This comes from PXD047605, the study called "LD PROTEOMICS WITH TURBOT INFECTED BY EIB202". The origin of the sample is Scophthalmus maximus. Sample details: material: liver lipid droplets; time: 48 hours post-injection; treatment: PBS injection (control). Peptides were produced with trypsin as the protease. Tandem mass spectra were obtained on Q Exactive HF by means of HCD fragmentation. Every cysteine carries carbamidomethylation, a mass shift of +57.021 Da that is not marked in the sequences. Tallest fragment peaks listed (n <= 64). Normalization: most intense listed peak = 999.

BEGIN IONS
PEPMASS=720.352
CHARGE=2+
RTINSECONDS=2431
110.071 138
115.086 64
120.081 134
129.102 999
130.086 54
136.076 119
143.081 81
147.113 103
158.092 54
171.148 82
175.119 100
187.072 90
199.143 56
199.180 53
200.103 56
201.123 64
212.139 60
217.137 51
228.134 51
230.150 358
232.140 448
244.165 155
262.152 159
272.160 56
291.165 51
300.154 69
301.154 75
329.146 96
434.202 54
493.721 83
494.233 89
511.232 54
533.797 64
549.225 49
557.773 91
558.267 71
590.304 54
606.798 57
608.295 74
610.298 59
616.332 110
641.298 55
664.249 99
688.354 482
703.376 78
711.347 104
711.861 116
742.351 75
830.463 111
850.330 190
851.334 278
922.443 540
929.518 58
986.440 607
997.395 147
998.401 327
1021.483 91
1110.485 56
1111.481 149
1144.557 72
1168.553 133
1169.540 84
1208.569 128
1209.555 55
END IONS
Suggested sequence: [Gln->pyro-Glu]-QITKPM[Oxidation]TFFDGR (0.99)
Chemical formula: C65H98N16O19S | Calculated monoisotopic mass: 1438.6915 Da | Protein: aromatase (LOC118299913, A0A8D3CF94) | Protein positions: 394-405 | Organism: Scophthalmus maximus | Observed mass: 1438.689 Da | Residues whose order the peaks leave open: Q1-I2, P5-M6, F9-D10
Assigned peaks: 120.081 (imm F), 158.092 (y1-NH3), 175.119 (y1), 232.140 (y2), 493.721 (y8^2+), 494.233 (y4), 557.773 (y9^2+), 608.295 (y10^2+), 641.298 (y5), 688.354 (p-CH4SO^2+), 711.347 (p-H2O^2+), 742.351 (y6), 922.443 (y8-CH4SO), 986.440 (y8), 1208.569 (b10)
Another precursor seems to contribute: AAGELFWDDGDSR/2 at m/z 719.81, with 143.081 (b2), 200.103 (b3), 262.152 (y2), 329.146 (b4), 434.202 (y4), 549.225 (y5), 664.249 (y6), 850.330 (y7), 997.395 (y8), 1110.485 (y9)